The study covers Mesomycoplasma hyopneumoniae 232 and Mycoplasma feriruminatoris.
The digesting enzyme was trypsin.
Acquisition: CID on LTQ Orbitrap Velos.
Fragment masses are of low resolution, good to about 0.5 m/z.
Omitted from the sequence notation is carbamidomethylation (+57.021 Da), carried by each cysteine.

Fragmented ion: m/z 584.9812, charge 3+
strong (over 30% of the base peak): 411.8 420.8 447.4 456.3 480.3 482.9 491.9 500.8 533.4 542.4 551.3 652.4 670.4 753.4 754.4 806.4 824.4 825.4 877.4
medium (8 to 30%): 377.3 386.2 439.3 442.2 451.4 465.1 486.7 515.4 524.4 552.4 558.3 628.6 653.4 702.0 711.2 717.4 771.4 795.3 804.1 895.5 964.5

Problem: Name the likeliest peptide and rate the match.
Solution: ERGITITSAATTAFWK
Estimated confidence: 0.99

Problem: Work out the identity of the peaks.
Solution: {"y6^2 or b7-H2O^2": 377.3, "b7^2": 386.2, "y8-H2O^2 or b4-NH3": 439.3, "b4": 456.3, "b9^2": 465.1, "y3": 480.3, "y9^2": 491.9, "b10^2": 500.8, "y10^2": 542.4, "y4": 551.3, "y4+i": 552.4, "y5": 652.4, "y5+i": 653.4, "b6": 670.4, "b14-H2O^2": 702.0, "b14^2": 711.2, "y6": 753.4, "y6+i": 754.4, "b7": 771.4, "b15^2": 804.1, "y7": 824.4, "y7+i": 825.4, "y8": 895.5, "y9-H2O": 964.5}

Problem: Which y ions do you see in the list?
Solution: y3, y4, y5, y6, y7, y8, y9 and y10.

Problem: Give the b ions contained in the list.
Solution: b4, b6, b7, b9, b10, b14 and b15.

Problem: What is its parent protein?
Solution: Elongation factor G (fusA, Q601W8, Mesomycoplasma hyopneumoniae), residues 58 to 73 (other genes whose proteins hold it: 1).